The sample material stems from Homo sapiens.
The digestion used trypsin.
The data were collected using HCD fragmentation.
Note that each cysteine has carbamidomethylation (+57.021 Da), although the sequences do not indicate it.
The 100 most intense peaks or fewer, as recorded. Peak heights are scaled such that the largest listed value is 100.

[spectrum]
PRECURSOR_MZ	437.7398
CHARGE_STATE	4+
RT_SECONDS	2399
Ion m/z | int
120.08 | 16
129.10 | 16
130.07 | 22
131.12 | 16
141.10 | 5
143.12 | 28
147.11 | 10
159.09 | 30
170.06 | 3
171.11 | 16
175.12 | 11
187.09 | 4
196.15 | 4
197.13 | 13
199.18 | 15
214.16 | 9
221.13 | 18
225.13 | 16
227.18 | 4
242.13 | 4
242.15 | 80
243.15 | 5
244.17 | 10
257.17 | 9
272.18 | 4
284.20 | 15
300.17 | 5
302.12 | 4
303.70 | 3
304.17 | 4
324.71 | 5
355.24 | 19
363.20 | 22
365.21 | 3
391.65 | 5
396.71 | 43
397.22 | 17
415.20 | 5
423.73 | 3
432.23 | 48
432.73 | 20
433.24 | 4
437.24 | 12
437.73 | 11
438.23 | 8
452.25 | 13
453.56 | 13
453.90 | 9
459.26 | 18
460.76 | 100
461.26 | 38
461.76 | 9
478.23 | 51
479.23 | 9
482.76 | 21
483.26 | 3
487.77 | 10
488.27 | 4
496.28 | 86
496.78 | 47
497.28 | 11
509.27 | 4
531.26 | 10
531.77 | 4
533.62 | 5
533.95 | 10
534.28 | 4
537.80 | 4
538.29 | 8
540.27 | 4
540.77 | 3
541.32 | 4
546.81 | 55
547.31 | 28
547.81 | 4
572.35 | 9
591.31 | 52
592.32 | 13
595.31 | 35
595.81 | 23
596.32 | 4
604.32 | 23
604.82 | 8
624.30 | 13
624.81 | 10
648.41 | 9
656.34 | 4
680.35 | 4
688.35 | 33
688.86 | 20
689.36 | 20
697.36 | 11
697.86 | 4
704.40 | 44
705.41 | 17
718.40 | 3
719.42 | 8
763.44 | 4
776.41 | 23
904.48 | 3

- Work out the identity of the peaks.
  120.08 immonium F | 129.10 y1-H2O | 147.11 y1 | 159.09 immonium W | 214.16 a2 | 225.13 b2-NH3 | 242.15 b2 | 243.15 b2 13C | 272.18 int. LW-CO | 300.17 int. LW | 302.12 int. WD | 303.70 y4(2+) | 355.24 b3 | 415.20 int. LWD | 452.25 y7-NH3(2+) | 460.76 y7(2+) | 461.26 y7(2+) 13C | 461.76 y7(2+) 13C2 | 487.77 y8-NH3(2+) | 488.27 y8-NH3(2+) 13C | 496.28 y8(2+) | 496.78 y8(2+) 13C | 497.28 y8(2+) 13C2 | 537.80 y9-H2O(2+) | 538.29 y9-NH3(2+) | 541.32 b4 | 546.81 y9(2+) | 547.31 y9(2+) 13C | 547.81 y9(2+) 13C2 | 595.31 y10-H2O(2+) | 595.81 y10-H2O(2+) 13C | 596.32 y10-H2O(2+) 13C2 | 604.32 y10(2+) | 604.82 y10(2+) 13C | 656.34 b5 | 688.35 y11-H2O(2+) | 688.86 y11-H2O(2+) 13C | 689.36 y11-H2O(2+) 13C2 | 697.36 y11(2+) | 697.86 y11(2+) 13C | 718.40 y5-NH3

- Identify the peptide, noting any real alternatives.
    IQLWDTAGQERFRK, near certain, 99%

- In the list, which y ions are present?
  y1, y4, y7, y8, y9, y10 and y11.